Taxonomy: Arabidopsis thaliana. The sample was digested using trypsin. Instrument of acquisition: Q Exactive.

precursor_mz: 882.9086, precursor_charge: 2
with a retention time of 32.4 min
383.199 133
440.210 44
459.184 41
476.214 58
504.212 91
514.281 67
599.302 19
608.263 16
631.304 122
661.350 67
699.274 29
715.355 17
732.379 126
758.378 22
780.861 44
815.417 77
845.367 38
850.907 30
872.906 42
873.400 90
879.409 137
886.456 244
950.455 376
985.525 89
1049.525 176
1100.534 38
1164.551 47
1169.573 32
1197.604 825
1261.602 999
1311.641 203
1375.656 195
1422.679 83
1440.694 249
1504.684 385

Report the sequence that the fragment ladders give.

The 2+ precursor ion, m/z 882.9086, has neutral mass 1763.803 Da.

y-ion series, C-terminus onward, starting at 19.018 (water plus a proton):
y? 514.281: +495.263 = an open gap
y? 661.350: +147.069 = F
y? 732.379: +71.029 = A
y? 879.409: +147.030 = M(+15.99)
y? 950.455: +71.046 = A
y? 1049.525: +99.070 = V
y? 1164.551: +115.026 = D
y? 1261.602: +97.051 = P
y? 1375.656: +114.054 = N
y? 1504.684: +129.028 = E
Interval from the last y ion to the full peptide (MH+): 260.13 = a mass that would fit L/I + M(+15.99), or P + Y

The steps fix [260.13 Da]ENPDVAM[+15.9949]AF[495.263 Da], where a mass stands for residues that they leave open.

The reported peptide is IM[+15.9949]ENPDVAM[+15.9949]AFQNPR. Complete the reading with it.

IM[+15.9949] accounts for the 260.13 gap (calc. 260.119).
QNPR accounts for the 495.263 gap (calc. 495.255).
The whole peptide comes to 1763.797 Da, against 1763.803 measured.

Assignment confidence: 0.99
Peaks accounted for: 440.21 -> y7²⁺, 504.21 -> b4, 514.28 -> y4, 599.30 -> y11-CH4SO²⁺, 631.30 -> y11²⁺, 661.35 -> y5, 699.27 -> b6-NH3, 715.36 -> y6-NH3, 732.38 -> y6, 815.42 -> y7-CH4SO, 850.91 -> precursor-CH4SO²⁺, 879.41 -> y7, 886.46 -> y8-CH4SO, 950.46 -> y8, 985.53 -> y9-CH4SO, 1049.53 -> y9, 1164.55 -> y10, 1197.60 -> y11-CH4SO, 1261.60 -> y11, 1311.64 -> y12-CH4SO, 1375.66 -> y12, 1440.69 -> y13-CH4SO, 1504.68 -> y13